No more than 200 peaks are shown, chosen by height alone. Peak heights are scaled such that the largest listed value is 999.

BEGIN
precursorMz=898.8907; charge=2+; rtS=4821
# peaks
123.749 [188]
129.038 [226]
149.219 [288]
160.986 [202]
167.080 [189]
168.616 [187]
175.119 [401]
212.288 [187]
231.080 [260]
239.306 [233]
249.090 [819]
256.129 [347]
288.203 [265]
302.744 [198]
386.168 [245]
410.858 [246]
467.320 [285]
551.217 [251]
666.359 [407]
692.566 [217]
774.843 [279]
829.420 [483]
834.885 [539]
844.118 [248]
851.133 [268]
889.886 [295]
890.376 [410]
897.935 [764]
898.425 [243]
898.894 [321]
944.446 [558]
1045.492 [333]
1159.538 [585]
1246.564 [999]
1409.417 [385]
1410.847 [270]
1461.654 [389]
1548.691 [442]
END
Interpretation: M(+15.99)TSNTSNTDYSYQLR
Probability: 0.99
PTMs: oxidation on M1; Elemental formula: C73H113N21O30S; Monoisotopic mass: 1795.7683 Da; Precursor mass error: -0.8 ppm; Cleavages seen: 10 of 14; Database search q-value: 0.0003; Organism: Drosophila melanogaster
Annotation: 1246.564 (y(10)); 249.090 (b(2)); 1159.538 (y(9)); 944.446 (y(7)); 829.420 (y(6)); 1548.691 (y(13)); 890.376 (prec-NH3^2+); 666.359 (y(5)); 175.119 (y(1)); 1461.654 (y(12)); 1045.492 (y(8)); 898.894 (prec^2+); 889.886 (prec-H2O^2+); 774.843 (y(13)^2+); 288.203 (y(2)); 231.080 (b(2)-H2O); 551.217 (b(5)); 386.168 (b(4)-CH4SO)

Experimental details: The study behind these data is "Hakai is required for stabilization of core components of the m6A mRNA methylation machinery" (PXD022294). The sample was sourced from Drosophila melanogaster. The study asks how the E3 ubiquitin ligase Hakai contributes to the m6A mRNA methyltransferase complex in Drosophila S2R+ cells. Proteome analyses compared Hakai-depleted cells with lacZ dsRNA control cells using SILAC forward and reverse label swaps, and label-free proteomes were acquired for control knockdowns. Recorded for this sample: strain: S2R+; material: cells; genotype: control knockdown (lacZ dsRNA). Enzyme used for proteolysis: trypsin. MS2 spectra: HCD, acquired on Q Exactive Plus.